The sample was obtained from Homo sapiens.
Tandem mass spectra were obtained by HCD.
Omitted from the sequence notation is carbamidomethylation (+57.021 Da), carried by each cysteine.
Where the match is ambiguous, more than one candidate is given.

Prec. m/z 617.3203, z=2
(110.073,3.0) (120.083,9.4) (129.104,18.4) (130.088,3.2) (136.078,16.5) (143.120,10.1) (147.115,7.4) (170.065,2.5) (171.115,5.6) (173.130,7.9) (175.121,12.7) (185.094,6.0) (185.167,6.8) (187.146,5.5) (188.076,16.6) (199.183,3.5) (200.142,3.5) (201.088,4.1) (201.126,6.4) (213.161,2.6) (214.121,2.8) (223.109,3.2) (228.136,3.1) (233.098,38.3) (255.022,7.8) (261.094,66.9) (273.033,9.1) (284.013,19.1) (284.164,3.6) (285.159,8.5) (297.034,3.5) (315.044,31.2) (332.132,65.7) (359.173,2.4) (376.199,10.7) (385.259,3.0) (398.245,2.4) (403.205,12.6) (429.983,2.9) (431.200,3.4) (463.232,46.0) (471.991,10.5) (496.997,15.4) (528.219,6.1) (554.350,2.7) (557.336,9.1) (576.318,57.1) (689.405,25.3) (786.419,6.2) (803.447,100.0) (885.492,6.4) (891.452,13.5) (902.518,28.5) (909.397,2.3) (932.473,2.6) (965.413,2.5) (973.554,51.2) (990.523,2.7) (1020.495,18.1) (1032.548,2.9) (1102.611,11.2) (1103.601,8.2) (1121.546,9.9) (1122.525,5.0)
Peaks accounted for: 175.121: y1 +R; 376.199: y3 +SN; 463.232: y4 +S; 576.318: y5 +L; 689.405: y6 +L; 803.447: y7 +N; 902.518: y8 +V; 973.554: y9 +A; 261.094: b2 +ME; 332.132: b3 +A; 431.200: b4 +V; 359.173: y3-NH3; 786.419: y7-NH3; 885.492: y8-NH3; 528.219: b5-NH3; 233.098: a2; 403.205: a4; 143.120: int. AV-CO; 171.115: int. AV; 173.130: int. LS-CO; 200.142: int. NL-CO; 201.088: int. EA; 201.126: int. LS; 214.121: int. VN; 228.136: int. NL; 285.159: int. AVN; 398.245: int. AVNL
Peptide call: MEAVNLLSSNR [very high]
Elemental formula: C50H88N16O18S | Calculated monoisotopic mass: 1232.6183 Da | Precursor error: +6.3 ppm | Share of listed intensity explained: 66% | Precursor neutral mass: 1232.626 Da | Residues the ladder does not order: M1-E2, S9-N10